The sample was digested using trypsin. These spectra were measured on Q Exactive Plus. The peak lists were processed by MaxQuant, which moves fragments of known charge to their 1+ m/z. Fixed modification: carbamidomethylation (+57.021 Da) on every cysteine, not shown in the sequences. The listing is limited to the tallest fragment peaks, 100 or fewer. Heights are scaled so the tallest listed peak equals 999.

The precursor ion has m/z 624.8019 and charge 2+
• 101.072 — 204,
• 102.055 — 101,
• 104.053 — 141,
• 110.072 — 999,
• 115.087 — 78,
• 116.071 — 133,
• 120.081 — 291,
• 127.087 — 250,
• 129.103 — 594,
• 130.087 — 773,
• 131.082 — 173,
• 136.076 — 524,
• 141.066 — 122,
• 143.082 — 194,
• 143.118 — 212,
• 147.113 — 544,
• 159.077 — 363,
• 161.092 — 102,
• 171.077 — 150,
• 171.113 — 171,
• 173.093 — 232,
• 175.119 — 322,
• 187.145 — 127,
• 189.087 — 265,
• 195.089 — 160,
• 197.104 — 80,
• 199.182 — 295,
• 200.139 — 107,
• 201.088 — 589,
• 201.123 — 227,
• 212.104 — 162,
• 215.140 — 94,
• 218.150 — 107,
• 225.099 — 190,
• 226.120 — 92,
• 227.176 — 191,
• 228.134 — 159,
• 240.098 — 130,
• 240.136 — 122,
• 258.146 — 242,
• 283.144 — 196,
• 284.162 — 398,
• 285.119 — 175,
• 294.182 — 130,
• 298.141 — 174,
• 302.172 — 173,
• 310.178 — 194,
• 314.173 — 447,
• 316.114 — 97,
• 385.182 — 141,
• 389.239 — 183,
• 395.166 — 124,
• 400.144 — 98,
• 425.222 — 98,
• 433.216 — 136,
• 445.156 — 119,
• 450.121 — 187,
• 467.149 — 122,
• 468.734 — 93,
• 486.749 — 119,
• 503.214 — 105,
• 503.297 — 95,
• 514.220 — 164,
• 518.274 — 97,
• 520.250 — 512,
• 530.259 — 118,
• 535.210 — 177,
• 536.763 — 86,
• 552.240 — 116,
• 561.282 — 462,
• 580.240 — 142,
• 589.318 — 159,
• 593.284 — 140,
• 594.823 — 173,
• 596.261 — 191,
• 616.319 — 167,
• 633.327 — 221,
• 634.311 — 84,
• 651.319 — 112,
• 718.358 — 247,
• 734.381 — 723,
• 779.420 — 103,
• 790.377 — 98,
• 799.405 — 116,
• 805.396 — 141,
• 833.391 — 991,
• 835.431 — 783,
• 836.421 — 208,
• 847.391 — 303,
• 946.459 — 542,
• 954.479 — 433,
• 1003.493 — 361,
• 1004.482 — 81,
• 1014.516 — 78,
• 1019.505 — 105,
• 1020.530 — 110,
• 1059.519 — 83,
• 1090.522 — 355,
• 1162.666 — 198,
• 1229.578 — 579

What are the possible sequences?
ASSGLN(deam)EAEIEK 0.99

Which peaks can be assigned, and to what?
147.113 -> y1; 389.239 -> y3; 518.274 -> y4; 589.318 -> y5; 718.358 -> y6; 833.391 -> y7; 946.459 -> y8; 1003.493 -> y9; 1090.522 -> y10; 159.077 -> b2; 129.103 -> y1-H2O; 130.087 -> y1-NH3; 258.146 -> y2-H2O; 536.763 -> y10-H2O 2+; 141.066 -> b2-H2O; 285.119 -> b4-H2O; 514.220 -> b6-NH3; 131.082 -> a2; 314.173 -> int(AEI); 316.114 -> int(N(deam)EA); 445.156 -> int(N(deam)EAE); 102.055 -> imm E

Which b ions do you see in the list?
b2.